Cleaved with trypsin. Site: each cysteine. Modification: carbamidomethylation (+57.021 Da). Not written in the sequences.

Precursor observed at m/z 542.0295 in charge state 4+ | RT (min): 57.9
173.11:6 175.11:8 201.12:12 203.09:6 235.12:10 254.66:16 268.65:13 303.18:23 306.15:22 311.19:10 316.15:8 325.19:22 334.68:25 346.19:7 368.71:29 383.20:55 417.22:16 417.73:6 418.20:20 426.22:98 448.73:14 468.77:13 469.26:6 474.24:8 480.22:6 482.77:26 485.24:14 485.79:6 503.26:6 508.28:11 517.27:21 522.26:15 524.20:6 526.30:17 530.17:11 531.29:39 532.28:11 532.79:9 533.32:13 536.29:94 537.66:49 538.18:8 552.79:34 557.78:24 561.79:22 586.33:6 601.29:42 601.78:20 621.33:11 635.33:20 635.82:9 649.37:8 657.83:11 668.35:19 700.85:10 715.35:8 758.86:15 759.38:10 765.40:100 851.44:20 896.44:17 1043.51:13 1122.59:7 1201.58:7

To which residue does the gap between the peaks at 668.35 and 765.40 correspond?
Between the peaks lies a gap of 97.05, matching proline (P), for which the residue mass is 97.05.

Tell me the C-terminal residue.
Arginine, written R.

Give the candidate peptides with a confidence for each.
LREHLSDLSAFMPHLDAGR (99%)

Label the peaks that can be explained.
201.12: LS internal; 235.12: PH internal; 268.65: b_4(2+); 303.18: y_3; 306.15: SAF internal; 316.15: LSD internal; 325.19: b_5(2+); 334.68: y_6(2+); 368.71: b_6(2+); 383.20: y_7(2+); 417.22: b_7-18(2+); 418.20: y_4; 426.22: b_7(2+); 517.27: b_9-18(2+); 522.26: y_9(2+); 531.29: y_5; 536.29: b_4; 552.79: b_10-18(2+); 557.78: y_10(2+); 601.29: y_11(2+); 635.33: b_11(2+); 657.83: y_12(2+); 668.35: y_6; 700.85: b_12(2+); 715.35: y_13(2+); 758.86: y_14(2+); 765.40: y_7; 851.44: b_7; 896.44: y_8; 1043.51: y_9; 1122.59: b_10; 1201.58: y_11

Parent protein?
AP2 domain transcription factor AP2XII-1 (AP2XII1, S8EQW3), residues 381 to 399.